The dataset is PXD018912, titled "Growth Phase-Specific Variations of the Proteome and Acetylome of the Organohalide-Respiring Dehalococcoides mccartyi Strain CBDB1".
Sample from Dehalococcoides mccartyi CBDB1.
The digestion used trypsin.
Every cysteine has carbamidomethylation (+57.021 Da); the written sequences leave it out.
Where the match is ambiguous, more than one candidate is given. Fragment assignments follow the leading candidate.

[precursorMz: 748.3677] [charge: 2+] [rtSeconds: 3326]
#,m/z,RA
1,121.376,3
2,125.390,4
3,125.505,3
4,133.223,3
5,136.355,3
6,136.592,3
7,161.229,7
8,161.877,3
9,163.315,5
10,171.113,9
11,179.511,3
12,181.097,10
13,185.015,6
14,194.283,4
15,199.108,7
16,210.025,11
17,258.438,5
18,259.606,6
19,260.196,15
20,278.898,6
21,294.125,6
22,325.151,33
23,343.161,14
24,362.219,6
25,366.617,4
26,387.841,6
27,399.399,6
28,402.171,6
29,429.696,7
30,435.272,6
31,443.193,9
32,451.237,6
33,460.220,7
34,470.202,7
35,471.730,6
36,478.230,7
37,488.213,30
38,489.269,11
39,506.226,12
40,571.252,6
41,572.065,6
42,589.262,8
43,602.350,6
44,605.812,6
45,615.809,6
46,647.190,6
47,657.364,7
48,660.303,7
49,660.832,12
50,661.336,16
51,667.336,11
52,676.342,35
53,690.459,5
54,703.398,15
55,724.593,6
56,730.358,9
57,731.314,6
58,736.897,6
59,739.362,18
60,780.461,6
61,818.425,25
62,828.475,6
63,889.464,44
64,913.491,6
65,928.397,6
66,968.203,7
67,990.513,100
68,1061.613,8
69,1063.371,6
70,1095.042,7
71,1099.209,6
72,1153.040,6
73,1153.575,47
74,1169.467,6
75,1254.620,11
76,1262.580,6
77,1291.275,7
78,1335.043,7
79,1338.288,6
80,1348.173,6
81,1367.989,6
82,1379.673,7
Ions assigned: 260.196 y(2), 489.269 y(4), 602.350 y(5), 703.398 y(6), 818.425 y(7), 889.464 y(8), 990.513 y(9), 1153.575 y(10), 1254.620 y(11), 676.342 y(12)++, 343.161 b(4), 506.226 b(5), 667.336 y(12)-H2O++, 325.151 b(4)-H2O, 488.213 b(5)-H2O, 589.262 b(6)-H2O, 660.303 b(7)-H2O, 478.230 a(5), 739.362 precursor-H2O++, 171.113 int PT-CO, 181.097 int PT-H2O, 199.108 int PT
ID: SGPTYTADTLNDLK [0.99]
Modified residues: none | Formula: C64H102N16O25 | Theoretical neutral mass: 1494.7202 Da | Backbone bonds with an ion: 10 of 13 | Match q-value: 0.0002 | From protein: Probable nicotinate-nucleotide adenylyltransferase (nadD, Q3ZW88) | Organism: Dehalococcoides mccartyi | Precursor neutral mass: 1494.721 Da | Order not shown by the fragments: S1-G2, N11-D12, L13-K14